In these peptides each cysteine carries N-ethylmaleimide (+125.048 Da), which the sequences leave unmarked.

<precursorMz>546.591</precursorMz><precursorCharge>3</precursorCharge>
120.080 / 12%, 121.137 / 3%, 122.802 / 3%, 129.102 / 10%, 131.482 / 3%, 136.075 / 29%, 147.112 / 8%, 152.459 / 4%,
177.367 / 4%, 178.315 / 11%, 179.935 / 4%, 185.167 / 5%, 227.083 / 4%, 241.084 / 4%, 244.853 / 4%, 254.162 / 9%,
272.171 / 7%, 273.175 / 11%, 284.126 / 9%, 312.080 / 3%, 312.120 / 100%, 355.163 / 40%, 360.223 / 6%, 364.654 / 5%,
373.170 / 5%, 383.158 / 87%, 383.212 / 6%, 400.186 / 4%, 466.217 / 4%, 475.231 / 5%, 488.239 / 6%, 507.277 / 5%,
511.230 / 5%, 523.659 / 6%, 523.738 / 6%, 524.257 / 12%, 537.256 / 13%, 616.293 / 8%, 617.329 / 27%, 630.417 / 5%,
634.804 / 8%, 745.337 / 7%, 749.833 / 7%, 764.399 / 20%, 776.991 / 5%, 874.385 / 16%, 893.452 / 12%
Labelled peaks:
120.080: imm. F
129.102: y1-H2O+
147.112: y1+
254.162: b2+
360.223: y4+
364.654: b6-NH3++
373.170: b6++
488.239: b4+
511.230: b8++
616.293: b5+
617.329: y7+
745.337: b6+
764.399: y8+
874.385: b7+
893.452: y9+
Possible sequences:
#1 RPSM[Oxidation]QEEFAGEGGVK - 0.99
Molecular formula: C68H108N20O25S; Monoisotopic mass: 1636.7515 Da; Matched intensity: 27%; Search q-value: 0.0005; Order not shown by the fragments: R1-P2, S3-M4, A9-E11, G12-V14

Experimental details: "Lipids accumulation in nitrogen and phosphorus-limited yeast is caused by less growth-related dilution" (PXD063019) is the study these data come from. Species in the dataset: Yarrowia lipolytica and Rhodotorula toruloides. The peptides result from digestion with trypsin. Method used for fragmentation: HCD.